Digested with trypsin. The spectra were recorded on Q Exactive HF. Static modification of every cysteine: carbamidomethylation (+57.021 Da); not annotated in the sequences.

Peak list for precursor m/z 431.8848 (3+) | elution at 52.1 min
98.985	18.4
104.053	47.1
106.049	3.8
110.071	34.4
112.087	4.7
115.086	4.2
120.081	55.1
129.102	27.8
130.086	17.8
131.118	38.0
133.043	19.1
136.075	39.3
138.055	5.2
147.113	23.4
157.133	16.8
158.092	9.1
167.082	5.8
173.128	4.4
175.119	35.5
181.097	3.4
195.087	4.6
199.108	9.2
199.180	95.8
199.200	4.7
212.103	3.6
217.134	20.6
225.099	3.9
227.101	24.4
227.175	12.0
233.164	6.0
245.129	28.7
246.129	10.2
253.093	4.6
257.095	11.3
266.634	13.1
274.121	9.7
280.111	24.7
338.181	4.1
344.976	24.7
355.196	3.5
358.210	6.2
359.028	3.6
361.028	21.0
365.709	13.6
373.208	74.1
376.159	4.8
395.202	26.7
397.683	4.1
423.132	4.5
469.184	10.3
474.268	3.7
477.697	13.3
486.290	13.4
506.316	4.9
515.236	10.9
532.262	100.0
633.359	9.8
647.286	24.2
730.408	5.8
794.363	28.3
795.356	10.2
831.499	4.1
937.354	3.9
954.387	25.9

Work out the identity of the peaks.
  175.119 y1 +R
  338.181 y2 +Y
  395.202 y3 +G
  532.262 y4 +H
  266.634 y4++
  647.286 y5 +D
  794.363 y6 +F
  397.683 y6++
  954.387 y7 +C
  477.697 y7++
  227.175 b2 +LI
  158.092 y1-NH3
  515.236 y4-NH3
  937.354 y7-NH3
  469.184 y7-NH3++
  199.180 a2
  195.087 int. HG
  225.099 int. DH-CO
  246.129 int. LC-CO
  253.093 int. DH
  274.121 int. LC
  423.132 int. CFD
  110.071 imm H
  112.087 imm R-NH3
  120.081 imm F
  133.043 imm C(cam)
  136.075 imm Y

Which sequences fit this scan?
#1 LILCFDHGYR	99%

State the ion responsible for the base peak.
For m/z 532.262, the assignment is y4: the last 4 residues (HGYR), charge 1+.

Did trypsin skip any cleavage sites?
No site was missed.

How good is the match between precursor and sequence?
The calculated m/z equals 431.8851; accordingly, the error equals -0.8 ppm.